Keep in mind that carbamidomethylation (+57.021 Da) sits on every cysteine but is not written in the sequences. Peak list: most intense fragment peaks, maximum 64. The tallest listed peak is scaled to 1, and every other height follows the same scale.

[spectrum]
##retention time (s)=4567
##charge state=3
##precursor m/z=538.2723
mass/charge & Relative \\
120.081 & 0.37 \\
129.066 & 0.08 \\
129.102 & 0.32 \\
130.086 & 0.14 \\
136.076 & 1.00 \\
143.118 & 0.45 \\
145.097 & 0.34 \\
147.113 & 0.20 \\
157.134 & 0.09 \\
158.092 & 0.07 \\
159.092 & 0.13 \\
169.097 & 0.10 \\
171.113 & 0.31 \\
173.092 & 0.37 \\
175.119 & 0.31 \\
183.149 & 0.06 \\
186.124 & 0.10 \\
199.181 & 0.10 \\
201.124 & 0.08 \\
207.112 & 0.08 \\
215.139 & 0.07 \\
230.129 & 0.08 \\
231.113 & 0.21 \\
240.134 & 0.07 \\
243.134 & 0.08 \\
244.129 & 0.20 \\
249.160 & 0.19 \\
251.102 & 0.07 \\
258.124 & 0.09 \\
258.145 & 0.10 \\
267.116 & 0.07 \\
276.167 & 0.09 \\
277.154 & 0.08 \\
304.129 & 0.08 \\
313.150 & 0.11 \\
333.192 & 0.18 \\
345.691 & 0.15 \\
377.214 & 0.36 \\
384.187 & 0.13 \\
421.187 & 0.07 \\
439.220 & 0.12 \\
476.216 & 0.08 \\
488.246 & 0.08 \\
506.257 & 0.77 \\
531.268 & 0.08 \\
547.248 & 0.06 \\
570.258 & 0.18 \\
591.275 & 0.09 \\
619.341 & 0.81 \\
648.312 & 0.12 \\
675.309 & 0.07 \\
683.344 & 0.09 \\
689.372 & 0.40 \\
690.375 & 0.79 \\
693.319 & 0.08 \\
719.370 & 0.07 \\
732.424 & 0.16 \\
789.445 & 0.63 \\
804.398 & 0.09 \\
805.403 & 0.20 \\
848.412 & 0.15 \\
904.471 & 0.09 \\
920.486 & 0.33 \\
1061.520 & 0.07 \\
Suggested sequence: TAAYSAQMGLIETTR
Chance of being right: 0.99
Mods: none | Chemical formula: C68H113N19O24S | Theoretical neutral mass: 1611.7927 Da | Error: +1.5 ppm | Explained intensity: 53% | Bond coverage: 10 of 14 | Protein: Enoyl CoA hydratase domain containing 2 (echdc2, A0A8P4GA63) | Taxon: Dicentrarchus labrax | Neutral mass: 1611.795 Da | Residues whose order the peaks leave open: T1-A2, Y4-Q7
Fragment matches:
- 136.076: Y immonium
- 619.341: y5
- 506.257: y4
- 789.445: y7
- 143.118: internal-GL-CO
- 173.092: b2
- 377.214: y3
- 145.097: a2
- 920.486: y8
- 175.119: y1
- 171.113: internal-GL
- 244.129: b3
- 732.424: y6
- 276.167: y2
- 476.216: b5-H2O
- 693.319: b7
- 243.134: internal-IE
- 488.246: y4-H2O
- 158.092: y1-NH3
- 251.102: internal-YS
- 215.139: internal-IE-CO
- 675.309: b7-H2O
- 547.248: b6-H2O

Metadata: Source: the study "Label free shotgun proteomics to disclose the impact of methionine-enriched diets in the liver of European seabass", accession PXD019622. Sample species: Dicentrarchus labrax. Conditions of this sample: material: liver; time: 85 days of feeding. enzyme=trypsin. MS used: Q Exactive.